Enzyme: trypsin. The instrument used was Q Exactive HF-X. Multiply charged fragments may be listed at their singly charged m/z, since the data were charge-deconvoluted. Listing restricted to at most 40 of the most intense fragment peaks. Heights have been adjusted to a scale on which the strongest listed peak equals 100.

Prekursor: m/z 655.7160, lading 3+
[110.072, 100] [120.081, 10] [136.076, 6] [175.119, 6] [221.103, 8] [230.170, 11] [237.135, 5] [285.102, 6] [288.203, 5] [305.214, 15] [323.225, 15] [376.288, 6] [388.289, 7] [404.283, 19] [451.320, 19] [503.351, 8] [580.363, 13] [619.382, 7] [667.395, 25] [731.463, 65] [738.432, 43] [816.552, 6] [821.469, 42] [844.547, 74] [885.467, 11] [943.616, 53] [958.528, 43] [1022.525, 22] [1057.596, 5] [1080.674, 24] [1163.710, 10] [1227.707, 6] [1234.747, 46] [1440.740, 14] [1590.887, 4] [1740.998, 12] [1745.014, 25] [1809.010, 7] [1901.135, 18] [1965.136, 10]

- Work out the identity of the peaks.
  580.363 is y2 +K[TMTpro]E, 667.395 is y3 +S, 738.432 is y4 +A, 885.467 is y5 +M[Oxidation], 1022.525 is y6 +H, 404.283 is b1 +[TMTpro]-V, 503.351 is b2 +V, 731.463 is b4 +DL, 844.547 is b5 +L, 943.616 is b6 +V, 1080.674 is b7 +H, 1227.707 is b8 +M[Oxidation], 821.469 is y5-CH4SO, 958.528 is y6-CH4SO, 1057.596 is y7-CH4SO, 1163.710 is b8-CH4SO, 1234.747 is b9-CH4SO, 376.288 is a1, 816.552 is a5, 1965.136 is precursor, 237.135 is internal-VH, 285.102 is internal-HM[Oxidation], 110.072 is immonium H, 305.214 is tag ion

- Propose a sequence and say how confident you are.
  - [TMTpro]-VVDLLVHM[Oxidation]ASK[TMTpro]E [99%]

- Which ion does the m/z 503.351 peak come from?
  m/z 503.351 = b2; the first 2 residues (VV), charge 1+.

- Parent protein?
  Glyceraldehyde-3-phosphate dehydrogenase (GAPDH, A0A9F2QX93), residues 322 to 333.

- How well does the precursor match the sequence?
  The error is 0.0 ppm relative to the theoretical m/z of 655.7160.

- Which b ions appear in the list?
  b1, b2, b4, b5, b6, b7 and b8.